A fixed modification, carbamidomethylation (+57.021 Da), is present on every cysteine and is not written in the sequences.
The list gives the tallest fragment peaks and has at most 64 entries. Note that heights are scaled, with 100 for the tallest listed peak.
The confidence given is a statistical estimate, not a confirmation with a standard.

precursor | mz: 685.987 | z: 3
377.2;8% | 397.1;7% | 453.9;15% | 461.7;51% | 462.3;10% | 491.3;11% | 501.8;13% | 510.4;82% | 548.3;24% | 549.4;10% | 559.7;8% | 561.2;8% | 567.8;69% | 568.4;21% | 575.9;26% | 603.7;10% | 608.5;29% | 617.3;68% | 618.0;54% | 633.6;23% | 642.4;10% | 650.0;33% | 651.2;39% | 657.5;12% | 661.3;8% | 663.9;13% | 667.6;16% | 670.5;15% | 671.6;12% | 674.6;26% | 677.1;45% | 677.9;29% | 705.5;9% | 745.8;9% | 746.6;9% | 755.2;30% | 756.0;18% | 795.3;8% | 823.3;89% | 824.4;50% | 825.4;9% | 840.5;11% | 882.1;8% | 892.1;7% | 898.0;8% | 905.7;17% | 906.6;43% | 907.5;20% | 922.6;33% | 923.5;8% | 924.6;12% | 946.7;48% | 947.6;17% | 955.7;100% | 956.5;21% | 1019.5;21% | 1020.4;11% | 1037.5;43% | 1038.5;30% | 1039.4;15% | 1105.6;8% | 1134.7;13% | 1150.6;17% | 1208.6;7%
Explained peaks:
377.2 → y3 +MVK
491.3 → y4 +N
548.3 → y5 +G
823.3 → y7 +N[Deamidated]C
922.6 → y8 +V
461.7 → y8^2
1037.5 → y9 +D
1150.6 → y10 +I
575.9 → y10^2
657.5 → y11^2 +Y
642.4 → b7
453.9 → b9^2 +TY
1019.5 → b10 +I
510.4 → b10^2
1134.7 → b11 +D
567.8 → b11^2
617.3 → b12^2 +V
755.2 → b14^2 +N[Deamidated]C
840.5 → b16^2 +GN
955.7 → b18^2 +MV
608.5 → b12-18^2
946.7 → b18-18^2
549.4 → y5 iso1
824.4 → y7 iso1
923.5 → y8 iso1
1020.4 → b10 iso1
1038.5 → y9 iso1
Candidate sequences: {"KQADAGATYIDVN[Deamidated]CGNMVK": "95%"}
Modified residues: deamidation on N13; Chemical formula: C85H138N24O31S2; Monoisotopic mass: 2054.9401 Da; Cleavages seen: 10 of 18; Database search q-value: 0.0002; Observed mass: 2054.939 Da

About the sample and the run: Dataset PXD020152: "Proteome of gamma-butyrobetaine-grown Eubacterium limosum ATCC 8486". Sample: Eubacterium limosum. Experimental condition: strain: ATCC 8486; genome: CP019962.1; material: cells; treatment: gamma-butyrobetaine as growth substrate; dose: 50 mM; medium: defined anaerobic low salt medium. Proteins were subjected to digestion with trypsin. The mass spectrometer used for acquisition was Orbitrap Fusion. Fragment masses are of low resolution, good to about 0.5 m/z.